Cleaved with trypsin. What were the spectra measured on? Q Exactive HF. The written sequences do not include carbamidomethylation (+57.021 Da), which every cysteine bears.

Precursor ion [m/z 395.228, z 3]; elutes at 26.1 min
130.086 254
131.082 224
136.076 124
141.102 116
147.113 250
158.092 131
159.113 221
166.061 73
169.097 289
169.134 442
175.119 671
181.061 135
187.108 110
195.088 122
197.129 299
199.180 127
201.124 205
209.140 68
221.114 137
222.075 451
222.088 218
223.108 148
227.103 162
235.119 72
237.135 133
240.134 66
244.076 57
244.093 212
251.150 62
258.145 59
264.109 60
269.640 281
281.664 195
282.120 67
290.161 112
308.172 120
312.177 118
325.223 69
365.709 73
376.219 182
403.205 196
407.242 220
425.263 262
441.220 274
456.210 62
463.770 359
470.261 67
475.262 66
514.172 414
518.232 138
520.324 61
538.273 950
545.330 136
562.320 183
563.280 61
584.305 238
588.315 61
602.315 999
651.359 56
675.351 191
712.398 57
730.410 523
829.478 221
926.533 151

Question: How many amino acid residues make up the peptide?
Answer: 11 amino acid residues.

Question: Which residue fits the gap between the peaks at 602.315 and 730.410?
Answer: The spacing comes out at 128.095. That corresponds to lysine (K), residue mass 128.095.

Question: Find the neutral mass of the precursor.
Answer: 1182.662 Da, which is the difference m/z − 1.00728 multiplied by 3.

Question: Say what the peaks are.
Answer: 147.113 y1, 376.219 y3, 602.315 y5, 730.410 y6, 365.709 y6++, 829.478 y7, 926.533 y8, 463.770 y8++, 187.108 b2, 258.145 b3, 130.086 y1-NH3, 584.305 y5-H2O, 712.398 y6-H2O, 169.097 b2-H2O, 240.134 b3-H2O, 159.113 a2, 325.223 int(PVK), 456.210 int(PETQ)

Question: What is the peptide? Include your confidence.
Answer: VSAPVKPETQK
ID confidence: confident, 99%

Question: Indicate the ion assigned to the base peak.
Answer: Peak m/z 602.315 -> y5: the last 5 residues (PETQK), charge 1+.

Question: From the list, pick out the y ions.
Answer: y1, y3, y5, y6, y7 and y8.